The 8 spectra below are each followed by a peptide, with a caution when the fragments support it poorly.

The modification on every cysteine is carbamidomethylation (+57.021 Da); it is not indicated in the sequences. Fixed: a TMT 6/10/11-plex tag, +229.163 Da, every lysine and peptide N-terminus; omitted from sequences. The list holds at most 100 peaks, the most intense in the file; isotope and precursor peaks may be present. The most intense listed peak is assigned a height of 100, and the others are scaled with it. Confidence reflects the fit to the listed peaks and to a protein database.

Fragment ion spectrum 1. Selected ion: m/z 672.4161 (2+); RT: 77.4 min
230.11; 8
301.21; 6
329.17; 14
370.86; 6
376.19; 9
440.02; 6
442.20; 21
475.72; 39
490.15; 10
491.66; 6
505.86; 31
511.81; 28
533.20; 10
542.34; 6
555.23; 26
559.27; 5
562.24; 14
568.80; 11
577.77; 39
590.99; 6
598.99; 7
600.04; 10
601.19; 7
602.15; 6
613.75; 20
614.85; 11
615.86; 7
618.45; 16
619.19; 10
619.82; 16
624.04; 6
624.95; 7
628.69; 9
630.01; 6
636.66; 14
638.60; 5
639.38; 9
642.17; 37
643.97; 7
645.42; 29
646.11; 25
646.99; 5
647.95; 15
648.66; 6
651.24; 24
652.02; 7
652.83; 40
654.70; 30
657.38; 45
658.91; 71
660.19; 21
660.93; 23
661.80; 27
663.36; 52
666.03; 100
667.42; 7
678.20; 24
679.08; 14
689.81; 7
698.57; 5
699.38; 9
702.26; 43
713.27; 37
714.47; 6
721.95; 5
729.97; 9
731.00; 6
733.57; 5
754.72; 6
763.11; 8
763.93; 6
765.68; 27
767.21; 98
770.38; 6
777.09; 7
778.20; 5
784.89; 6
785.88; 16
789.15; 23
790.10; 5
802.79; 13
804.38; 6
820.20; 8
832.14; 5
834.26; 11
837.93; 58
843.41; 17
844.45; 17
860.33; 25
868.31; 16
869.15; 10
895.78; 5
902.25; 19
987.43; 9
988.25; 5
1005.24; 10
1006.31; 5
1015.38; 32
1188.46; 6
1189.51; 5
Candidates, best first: {"VLLFPPVSSR": 0.90}
Modifications: only the fixed ones
Error: +0.1 ppm
Cleavages seen: 4 of 9
Ion assignments: 642.17 y(6), 789.15 y(7) +F, 902.25 y(8) +L, 1015.38 y(9) +L, 329.17 b(1) +V, 442.20 b(2) +L, 555.23 b(3) +L, 702.26 b(4) +F, 663.36 p-H2O++, 790.10 y(7) isotope

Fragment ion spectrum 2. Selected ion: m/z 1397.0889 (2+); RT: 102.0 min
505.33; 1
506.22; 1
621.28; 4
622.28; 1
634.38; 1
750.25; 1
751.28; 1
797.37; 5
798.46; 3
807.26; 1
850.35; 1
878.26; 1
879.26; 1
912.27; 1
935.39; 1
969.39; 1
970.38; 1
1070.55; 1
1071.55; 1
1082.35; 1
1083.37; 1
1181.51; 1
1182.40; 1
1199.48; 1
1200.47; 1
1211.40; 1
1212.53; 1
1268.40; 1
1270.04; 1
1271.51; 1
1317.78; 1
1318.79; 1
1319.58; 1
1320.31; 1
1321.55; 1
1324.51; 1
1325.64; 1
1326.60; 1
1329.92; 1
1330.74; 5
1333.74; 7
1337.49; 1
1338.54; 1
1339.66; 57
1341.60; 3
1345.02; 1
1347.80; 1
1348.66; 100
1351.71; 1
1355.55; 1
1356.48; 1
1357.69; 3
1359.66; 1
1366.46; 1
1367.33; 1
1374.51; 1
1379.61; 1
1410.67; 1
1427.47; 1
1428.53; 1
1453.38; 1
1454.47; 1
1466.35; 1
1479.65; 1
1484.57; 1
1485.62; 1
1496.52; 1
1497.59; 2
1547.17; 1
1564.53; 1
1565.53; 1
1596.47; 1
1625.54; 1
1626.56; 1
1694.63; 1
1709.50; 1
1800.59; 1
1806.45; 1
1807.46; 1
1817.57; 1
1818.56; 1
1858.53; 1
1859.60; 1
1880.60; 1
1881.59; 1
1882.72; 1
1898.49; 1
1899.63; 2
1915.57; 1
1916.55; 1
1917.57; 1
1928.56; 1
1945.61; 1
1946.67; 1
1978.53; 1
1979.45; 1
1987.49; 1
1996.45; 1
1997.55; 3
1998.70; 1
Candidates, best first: {"FEDEGAGFEES[+79.9663]SETGDYEEK": 0.45, "FEDEGAGFEESS[+79.9663]ETGDYEEK": 0.45}
Localization is not certain.
Ion assignments for the leading candidate: 797.37 y(4), 621.28 b(3) +FED, 1355.55 y(10)-H3PO4, 1484.57 y(11)-H3PO4, 1496.52 b(12)-H3PO4, 622.28 b(3) isotope, 798.46 y(4) isotope, 1356.48 y(10)-H3PO4 isotope

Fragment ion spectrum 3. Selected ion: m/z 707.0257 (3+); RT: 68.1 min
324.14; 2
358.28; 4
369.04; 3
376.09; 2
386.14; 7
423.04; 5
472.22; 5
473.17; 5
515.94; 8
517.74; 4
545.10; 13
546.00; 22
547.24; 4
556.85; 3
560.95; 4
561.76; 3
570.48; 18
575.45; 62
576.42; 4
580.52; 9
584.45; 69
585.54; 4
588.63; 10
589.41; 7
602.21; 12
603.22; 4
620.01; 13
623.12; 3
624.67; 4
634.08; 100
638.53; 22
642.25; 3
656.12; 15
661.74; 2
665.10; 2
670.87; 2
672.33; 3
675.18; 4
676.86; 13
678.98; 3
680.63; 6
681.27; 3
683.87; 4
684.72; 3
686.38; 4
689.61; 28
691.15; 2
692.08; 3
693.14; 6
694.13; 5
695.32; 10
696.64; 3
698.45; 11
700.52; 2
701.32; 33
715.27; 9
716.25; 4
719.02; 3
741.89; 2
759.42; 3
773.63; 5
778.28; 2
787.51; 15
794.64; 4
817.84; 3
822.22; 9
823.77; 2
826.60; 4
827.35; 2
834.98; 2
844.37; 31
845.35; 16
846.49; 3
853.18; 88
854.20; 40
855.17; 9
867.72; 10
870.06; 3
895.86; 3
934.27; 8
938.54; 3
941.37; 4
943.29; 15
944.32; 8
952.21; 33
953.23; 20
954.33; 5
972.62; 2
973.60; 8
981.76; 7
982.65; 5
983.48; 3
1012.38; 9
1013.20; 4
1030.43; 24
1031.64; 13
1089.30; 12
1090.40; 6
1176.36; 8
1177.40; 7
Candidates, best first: {"VSSVLEVSHVFCCPNR": 0.99}
Modifications: only the fixed ones
Error: -0.0 ppm
Cleavages seen: 10 of 15
Ion assignments: 386.14 y(3) +PNR, 546.00 y(4) +C, 853.18 y(6) +FC, 952.21 y(7) +V, 1089.30 y(8) +H, 545.10 y(8)++, 1176.36 y(9) +S, 588.63 y(9)++, 638.53 y(10)++ +V, 895.86 y(15)++, 602.21 b(4), 715.27 b(5) +L, 844.37 b(6) +E, 943.29 b(7) +V, 1030.43 b(8) +S, 515.94 b(8)++, 584.45 b(9)++ +H, 634.08 b(10)++ +V, 787.51 b(12)++ +FC, 867.72 b(13)++ +C, 369.04 y(3)-NH3, 934.27 y(7)-H2O, 575.45 b(9)-H2O++, 698.45 b(11)-H2O++, 603.22 b(4) isotope, 716.25 b(5) isotope, 845.35 b(6) isotope, 854.20 y(6) isotope, 944.32 b(7) isotope, 953.23 y(7) isotope, 1090.40 y(8) isotope, 1177.40 y(9) isotope

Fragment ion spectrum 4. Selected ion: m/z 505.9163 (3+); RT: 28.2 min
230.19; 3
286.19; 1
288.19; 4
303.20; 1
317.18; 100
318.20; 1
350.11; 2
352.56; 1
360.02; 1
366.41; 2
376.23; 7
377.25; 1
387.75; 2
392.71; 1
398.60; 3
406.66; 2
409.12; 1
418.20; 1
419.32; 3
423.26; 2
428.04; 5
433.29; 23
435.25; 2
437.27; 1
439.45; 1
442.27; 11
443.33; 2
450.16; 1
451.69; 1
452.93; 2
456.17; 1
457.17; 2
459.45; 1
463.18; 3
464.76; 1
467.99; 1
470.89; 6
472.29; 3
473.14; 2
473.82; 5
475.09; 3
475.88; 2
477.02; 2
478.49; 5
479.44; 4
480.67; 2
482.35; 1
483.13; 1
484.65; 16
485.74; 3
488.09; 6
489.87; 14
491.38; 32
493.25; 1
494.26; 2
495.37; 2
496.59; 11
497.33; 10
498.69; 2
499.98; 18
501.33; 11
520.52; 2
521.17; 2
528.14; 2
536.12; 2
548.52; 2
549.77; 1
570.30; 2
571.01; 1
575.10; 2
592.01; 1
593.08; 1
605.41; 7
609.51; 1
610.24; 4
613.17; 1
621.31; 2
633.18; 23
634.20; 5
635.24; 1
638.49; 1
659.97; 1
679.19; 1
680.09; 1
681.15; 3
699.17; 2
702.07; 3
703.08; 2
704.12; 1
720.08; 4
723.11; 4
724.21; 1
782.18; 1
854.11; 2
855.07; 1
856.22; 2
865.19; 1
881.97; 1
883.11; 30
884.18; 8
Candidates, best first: {"QCDSYPCK": 0.95}
Modifications: only the fixed ones
Error: +0.5 ppm
Cleavages seen: 2 of 7
Ion assignments: 376.23 y(1) +K, 398.60 y(4)++ +YPC, 720.08 b(4), 317.18 y(3)++ or b(3)++, 433.29 b(5)-H2O++ or y(5)-H2O++, 442.27 y(5)++ or b(5)++, 633.18 y(3) or b(3), 883.11 b(5) or y(5), 377.25 y(1) isotope

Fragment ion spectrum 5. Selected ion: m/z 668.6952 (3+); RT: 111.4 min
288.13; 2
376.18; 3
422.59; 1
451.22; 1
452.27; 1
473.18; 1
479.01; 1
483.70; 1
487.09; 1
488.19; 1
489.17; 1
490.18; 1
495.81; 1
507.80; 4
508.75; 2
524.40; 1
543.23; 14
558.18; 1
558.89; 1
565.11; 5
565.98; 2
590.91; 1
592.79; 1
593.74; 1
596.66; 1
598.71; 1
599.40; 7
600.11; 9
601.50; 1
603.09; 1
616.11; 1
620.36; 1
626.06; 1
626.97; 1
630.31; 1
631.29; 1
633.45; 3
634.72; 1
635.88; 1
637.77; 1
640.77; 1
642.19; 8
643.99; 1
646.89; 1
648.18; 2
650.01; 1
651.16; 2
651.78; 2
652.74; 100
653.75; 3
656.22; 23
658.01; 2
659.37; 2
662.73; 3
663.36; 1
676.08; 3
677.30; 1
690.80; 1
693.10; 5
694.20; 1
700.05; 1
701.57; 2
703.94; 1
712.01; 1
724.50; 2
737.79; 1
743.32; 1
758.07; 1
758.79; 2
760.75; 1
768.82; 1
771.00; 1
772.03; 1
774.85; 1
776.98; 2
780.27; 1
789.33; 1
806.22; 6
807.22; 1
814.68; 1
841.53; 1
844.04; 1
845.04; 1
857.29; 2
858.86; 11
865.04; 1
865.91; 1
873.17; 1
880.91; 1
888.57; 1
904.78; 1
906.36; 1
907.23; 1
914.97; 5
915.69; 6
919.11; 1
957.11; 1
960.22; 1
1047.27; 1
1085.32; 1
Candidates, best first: {"AGDGNEAIGALIQNYIR": 0.90}
Modifications: only the fixed ones
Error: -0.1 ppm
Cleavages seen: 6 of 16
Ion assignments: 288.13 y(2) +IR, 565.11 y(4) +NY, 693.10 y(5) +Q, 806.22 y(6) +I, 507.80 b(9)++, 543.23 b(10)++ +A, 600.11 b(11)++ +L, 656.22 b(12)++ +I, 858.86 b(15)++ +QNY, 676.08 y(5)-NH3, 662.73 p-H2O+++, 565.98 y(4) isotope, 694.20 y(5) isotope, 807.22 y(6) isotope

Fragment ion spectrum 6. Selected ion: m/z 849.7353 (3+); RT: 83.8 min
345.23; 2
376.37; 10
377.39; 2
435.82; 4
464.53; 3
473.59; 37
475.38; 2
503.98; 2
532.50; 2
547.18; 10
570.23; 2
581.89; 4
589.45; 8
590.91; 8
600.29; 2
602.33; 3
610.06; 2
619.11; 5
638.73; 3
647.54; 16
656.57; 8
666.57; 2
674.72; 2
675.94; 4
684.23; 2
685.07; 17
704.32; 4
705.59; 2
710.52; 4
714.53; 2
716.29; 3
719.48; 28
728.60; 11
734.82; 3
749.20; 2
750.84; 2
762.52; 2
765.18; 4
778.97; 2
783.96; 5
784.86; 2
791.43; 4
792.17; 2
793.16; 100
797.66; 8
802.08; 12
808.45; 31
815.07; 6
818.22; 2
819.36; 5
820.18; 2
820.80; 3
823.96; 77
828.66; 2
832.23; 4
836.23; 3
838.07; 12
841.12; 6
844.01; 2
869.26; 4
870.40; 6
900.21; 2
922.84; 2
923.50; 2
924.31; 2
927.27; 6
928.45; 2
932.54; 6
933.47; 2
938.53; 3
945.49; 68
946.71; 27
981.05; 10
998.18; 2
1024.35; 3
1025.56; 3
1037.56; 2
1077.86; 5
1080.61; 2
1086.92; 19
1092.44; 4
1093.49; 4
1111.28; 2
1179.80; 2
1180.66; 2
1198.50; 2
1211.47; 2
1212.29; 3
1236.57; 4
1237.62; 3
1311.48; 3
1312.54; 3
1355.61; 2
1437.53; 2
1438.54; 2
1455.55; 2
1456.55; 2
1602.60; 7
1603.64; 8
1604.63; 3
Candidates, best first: {"DDECSSTSSLGSFPGSDGGVK": 0.99}
Modifications: only the fixed ones
Error: -0.3 ppm
Cleavages seen: 10 of 20
Ion assignments: 376.37 y(1) +K, 475.38 y(2) +V, 589.45 y(4) +GG, 791.43 y(6) +SD, 945.49 y(8) +PG, 473.59 y(8)++, 547.18 y(9)++ +F, 1179.80 y(10) +S, 1236.57 y(11) +G, 619.11 y(11)++, 1024.35 b(7), 1198.50 b(9) +SS, 1311.48 b(10) +L, 656.57 b(10)++, 685.07 b(11)++ +G, 1455.55 b(12) +S, 728.60 b(12)++, 1602.60 b(13) +F, 802.08 b(13)++, 1086.92 b(20)++, 647.54 b(10)-H2O++, 793.16 b(13)-H2O++, 808.45 a(5), 377.39 y(1) isotope, 1180.66 y(10) isotope, 1237.62 y(11) isotope, 1312.54 b(10) isotope, 1456.55 b(12) isotope, 1603.64 b(13) isotope

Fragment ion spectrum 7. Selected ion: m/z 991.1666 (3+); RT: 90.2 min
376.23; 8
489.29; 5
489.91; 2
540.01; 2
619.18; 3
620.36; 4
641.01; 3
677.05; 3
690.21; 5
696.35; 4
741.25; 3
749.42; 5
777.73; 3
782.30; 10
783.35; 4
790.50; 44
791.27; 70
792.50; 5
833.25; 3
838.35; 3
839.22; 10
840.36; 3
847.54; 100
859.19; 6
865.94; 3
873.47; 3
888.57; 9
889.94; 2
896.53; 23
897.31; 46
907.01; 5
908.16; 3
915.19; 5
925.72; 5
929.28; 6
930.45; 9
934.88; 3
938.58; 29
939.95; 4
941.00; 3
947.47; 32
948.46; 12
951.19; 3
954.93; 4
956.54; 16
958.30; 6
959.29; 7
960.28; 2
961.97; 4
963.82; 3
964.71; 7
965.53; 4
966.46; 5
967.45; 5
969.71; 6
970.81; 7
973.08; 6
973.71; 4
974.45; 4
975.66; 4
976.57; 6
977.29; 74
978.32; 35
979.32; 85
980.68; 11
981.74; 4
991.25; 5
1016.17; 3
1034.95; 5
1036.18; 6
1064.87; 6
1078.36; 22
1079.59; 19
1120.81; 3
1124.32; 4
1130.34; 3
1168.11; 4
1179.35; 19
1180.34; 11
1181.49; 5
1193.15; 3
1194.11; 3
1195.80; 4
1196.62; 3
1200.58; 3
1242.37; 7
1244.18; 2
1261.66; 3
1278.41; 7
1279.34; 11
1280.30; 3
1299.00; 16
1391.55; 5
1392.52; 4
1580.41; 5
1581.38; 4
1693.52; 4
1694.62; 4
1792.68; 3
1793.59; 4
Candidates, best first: {"EM[+15.9949]LAGCGAGTCQVIVTTPMEMLK": 0.99}
Modifications: oxidation on M2
Error: +0.6 ppm
Cleavages seen: 10 of 22
Ion assignments: 376.23 y(1) +K, 620.36 y(3) +ML, 977.29 y(6) +PME, 1078.36 y(7) +T, 1179.35 y(8) +T, 1278.41 y(9) +V, 1391.55 y(10) +I, 889.94 y(13)++ +CQV, 619.18 b(3) +EM[+15.9949]L, 690.21 b(4) +A, 1580.41 b(13), 791.27 b(13)++, 1693.52 b(14) +I, 847.54 b(14)++, 1792.68 b(15) +V, 897.31 b(15)++, 947.47 b(16)++ +T, 1299.00 b(22)++, 959.29 y(6)-H2O, 938.58 b(16)-H2O++, 782.30 b(13)-H2O++ or b(13)-NH3++, 978.32 y(6) isotope, 1180.34 y(8) isotope, 1392.52 y(10) isotope, 1581.38 b(13) isotope, 1694.62 b(14) isotope

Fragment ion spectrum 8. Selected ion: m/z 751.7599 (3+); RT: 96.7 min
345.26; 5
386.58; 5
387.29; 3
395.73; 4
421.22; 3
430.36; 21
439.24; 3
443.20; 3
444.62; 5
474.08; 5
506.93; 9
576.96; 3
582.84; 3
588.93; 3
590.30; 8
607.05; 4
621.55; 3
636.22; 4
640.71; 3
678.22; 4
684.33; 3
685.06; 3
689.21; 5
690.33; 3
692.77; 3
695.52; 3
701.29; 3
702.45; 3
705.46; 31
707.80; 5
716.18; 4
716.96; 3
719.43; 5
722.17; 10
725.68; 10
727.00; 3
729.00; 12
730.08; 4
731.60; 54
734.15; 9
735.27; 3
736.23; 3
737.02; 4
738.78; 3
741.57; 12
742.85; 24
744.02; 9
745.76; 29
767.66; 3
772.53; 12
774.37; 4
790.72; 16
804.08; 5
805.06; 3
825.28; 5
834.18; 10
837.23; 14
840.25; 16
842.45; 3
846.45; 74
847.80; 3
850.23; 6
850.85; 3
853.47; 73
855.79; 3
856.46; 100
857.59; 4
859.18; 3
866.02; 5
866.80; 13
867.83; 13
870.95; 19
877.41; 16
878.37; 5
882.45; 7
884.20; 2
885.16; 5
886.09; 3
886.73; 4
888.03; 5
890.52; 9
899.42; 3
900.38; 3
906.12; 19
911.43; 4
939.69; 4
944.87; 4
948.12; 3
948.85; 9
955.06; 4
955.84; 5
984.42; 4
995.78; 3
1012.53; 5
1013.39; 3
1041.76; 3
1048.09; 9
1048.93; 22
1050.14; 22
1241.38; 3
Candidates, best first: {"DEINALVQELGFYRK": 0.90}
Modifications: only the fixed ones
Error: +0.4 ppm
Cleavages seen: 9 of 14
Ion assignments: 695.52 y(3) +YRK, 842.45 y(4) +F, 1012.53 y(6) +LG, 506.93 y(6)++, 741.57 y(10)++, 834.18 y(12)++ +NA, 890.52 y(13)++ +I, 345.26 b(1) +D, 701.29 b(4) +EIN, 772.53 b(5) +A, 984.42 b(7) +LV, 745.76 p-H2O+++, 1013.39 y(6) isotope

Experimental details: The sample derives from Mus musculus. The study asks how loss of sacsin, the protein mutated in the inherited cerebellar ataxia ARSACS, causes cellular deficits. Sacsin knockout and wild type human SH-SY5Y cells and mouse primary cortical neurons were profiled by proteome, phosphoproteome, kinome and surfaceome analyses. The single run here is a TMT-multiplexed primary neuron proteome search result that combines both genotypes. Proteolysis: trypsin. Fragmentation technique: CID. Fragment masses are of low resolution, good to about 0.5 m/z.